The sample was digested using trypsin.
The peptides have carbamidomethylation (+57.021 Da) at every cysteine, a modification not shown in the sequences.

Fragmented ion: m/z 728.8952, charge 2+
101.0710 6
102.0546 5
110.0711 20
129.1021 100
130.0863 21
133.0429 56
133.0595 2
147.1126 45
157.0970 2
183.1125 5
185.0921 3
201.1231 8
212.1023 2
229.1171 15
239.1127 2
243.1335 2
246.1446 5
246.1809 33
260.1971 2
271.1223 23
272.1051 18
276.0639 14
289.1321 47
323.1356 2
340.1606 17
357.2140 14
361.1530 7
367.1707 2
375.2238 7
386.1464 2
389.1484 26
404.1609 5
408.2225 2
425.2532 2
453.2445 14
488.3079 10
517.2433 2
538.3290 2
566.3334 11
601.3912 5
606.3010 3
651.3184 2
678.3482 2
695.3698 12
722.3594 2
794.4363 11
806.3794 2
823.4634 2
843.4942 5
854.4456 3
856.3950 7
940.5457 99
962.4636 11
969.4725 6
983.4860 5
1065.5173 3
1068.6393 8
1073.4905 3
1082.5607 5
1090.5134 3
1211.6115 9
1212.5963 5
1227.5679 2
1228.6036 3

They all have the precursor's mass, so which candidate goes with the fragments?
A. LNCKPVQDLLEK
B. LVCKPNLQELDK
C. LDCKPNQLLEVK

Choice C, LDCKPNQLLEVK. The matched b and y ions number 1 for A, 3 for B and 16 for C.

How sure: very strong
Peak annotations: 101.0710 = immonium Q, 102.0546 = immonium E, 129.1021 = y(1)-H2O, 130.0863 = y(1)-NH3, 133.0429 = immonium C(cam), 147.1126 = y(1), 201.1231 = a(2), 212.1023 = PN internal, 229.1171 = b(2), 243.1335 = LE internal, 246.1809 = y(2), 276.0639 = DC internal, 289.1321 = CK internal, 340.1606 = PNQ internal, 357.2140 = y(3)-H2O, 361.1530 = a(3), 375.2238 = y(3), 389.1484 = b(3), 404.1609 = DCK internal, 453.2445 = PNQL internal, 488.3079 = y(4), 517.2433 = b(4), 601.3912 = y(5), 606.3010 = b(10)++, 695.3698 = PNQLLE internal, 843.4942 = y(7), 856.3950 = b(7), 940.5457 = y(8), 969.4725 = b(8), 1068.6393 = y(9), 1082.5607 = b(9), 1211.6115 = b(10)